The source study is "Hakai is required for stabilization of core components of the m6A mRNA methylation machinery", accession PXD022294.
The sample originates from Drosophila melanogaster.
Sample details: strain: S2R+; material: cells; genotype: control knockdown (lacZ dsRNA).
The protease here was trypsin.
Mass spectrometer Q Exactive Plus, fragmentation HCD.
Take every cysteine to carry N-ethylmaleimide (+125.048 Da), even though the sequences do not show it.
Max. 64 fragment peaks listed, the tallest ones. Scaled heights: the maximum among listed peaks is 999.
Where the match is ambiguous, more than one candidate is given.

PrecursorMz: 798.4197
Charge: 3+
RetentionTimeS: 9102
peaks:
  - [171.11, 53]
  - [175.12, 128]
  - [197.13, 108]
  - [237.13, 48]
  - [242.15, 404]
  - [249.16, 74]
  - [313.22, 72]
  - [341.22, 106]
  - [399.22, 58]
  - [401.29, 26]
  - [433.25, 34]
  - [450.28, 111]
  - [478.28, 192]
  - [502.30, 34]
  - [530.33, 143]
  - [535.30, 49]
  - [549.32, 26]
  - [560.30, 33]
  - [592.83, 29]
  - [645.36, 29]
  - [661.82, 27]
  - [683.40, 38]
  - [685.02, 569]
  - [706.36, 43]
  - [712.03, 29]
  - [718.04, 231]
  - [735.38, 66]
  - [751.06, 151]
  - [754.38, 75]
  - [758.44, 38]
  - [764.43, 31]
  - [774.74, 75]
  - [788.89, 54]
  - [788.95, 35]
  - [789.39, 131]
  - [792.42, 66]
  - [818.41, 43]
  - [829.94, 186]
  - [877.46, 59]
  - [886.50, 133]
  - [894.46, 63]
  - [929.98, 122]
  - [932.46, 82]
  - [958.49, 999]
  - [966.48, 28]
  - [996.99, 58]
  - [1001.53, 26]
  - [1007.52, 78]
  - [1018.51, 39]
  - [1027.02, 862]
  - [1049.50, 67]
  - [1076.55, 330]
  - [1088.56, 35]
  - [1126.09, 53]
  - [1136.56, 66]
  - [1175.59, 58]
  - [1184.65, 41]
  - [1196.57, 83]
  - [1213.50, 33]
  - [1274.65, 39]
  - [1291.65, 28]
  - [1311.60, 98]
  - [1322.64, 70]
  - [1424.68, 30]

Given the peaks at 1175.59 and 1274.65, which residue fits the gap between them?
Between the peaks lies a gap of 99.06, matching valine (V), for which the residue mass is 99.07.

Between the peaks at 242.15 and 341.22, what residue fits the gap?
Gap 99.07: valine (V), residue mass 99.07.

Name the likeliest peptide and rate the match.
* AAVVHGAELRDVSSDQLDEILR (confidence 0.99)

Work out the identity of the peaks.
ion	m/z
y1	175.12
y3	401.29
y4	530.33
y5	645.36
y6	758.44
y7	886.50
y8	1001.53
y9	1088.56
y10	1175.59
y11	1274.65
y14++	829.94
y15++	894.46
y16++	929.98
y17++	958.49
y18++	1027.02
y19++	1076.55
y19+++	718.04
y20++	1126.09
y20+++	751.06
y21+++	774.74
b3	242.15
b4	341.22
b5	478.28
b6	535.30
b8	735.38
b11++	560.30
b15++	754.38
b16++	818.41
b18++	932.46
b19++	996.99
y18-NH3++	1018.51
a4	313.22
a5	450.28
precursor-H2O+++	792.42
int(AV)	171.11
int(VH)	237.13